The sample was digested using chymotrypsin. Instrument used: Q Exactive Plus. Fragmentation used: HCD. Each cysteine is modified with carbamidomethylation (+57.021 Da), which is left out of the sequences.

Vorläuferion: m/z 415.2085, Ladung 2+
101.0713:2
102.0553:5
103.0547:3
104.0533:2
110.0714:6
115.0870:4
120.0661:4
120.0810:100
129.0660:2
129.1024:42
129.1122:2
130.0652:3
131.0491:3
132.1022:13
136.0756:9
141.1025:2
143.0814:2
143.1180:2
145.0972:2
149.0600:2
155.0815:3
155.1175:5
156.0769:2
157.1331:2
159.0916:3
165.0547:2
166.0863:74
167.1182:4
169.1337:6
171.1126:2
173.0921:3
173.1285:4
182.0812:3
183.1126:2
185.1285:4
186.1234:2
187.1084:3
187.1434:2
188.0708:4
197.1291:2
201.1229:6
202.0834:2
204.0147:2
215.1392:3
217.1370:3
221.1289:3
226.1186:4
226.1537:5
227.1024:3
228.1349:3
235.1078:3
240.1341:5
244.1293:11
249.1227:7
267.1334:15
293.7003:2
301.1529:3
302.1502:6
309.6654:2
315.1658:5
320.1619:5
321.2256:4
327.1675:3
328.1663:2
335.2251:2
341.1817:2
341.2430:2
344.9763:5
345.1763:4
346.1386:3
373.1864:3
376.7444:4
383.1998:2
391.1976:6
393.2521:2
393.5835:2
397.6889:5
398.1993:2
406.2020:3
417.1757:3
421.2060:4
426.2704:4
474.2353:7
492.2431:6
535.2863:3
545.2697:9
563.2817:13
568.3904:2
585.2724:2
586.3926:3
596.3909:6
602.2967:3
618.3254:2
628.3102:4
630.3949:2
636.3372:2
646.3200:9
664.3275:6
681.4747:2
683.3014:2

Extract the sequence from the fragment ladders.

The precursor at m/z 415.2085, charge 2+, has a neutral mass of 828.402 Da.

We read the b series from the N-terminus, starting from a proton (1.007):
b2 244.1293: +243.1220 = a mass that would fit D + K, or R + S
b3 391.1976: +147.0683 = F
b4 492.2431: +101.0455 = T
b5 563.2817: +71.0386 = A
b6 664.3275: +101.0458 = T
From: last b ion; to: whole peptide (MH+ - H2O); difference: 147.07 = F

Combined: <243.1220>FTATF. These steps give only the mass of each gap.

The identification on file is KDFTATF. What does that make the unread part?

- KD: calculated 243.122, observed 243.1220
Calculated mass 828.402 Da; observed 828.402 Da.

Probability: 99%
Fragment ions: 166.0863 is y1; 267.1334 is y2; 244.1293 is b2; 391.1976 is b3; 492.2431 is b4; 563.2817 is b5; 664.3275 is b6; 249.1227 is y2-H2O; 320.1619 is y3-H2O; 421.2060 is y4-H2O; 683.3014 is y6-H2O; 226.1186 is b2-H2O; 227.1024 is b2-NH3; 373.1864 is b3-H2O; 474.2353 is b4-H2O; 545.2697 is b5-H2O; 646.3200 is b6-H2O; 535.2863 is a5; 636.3372 is a6; 406.2020 is p-H2O++; 145.0972 is internal-TA-CO; 155.0815 is internal-TA-H2O; 173.0921 is internal-TA; 120.0810 is imm. F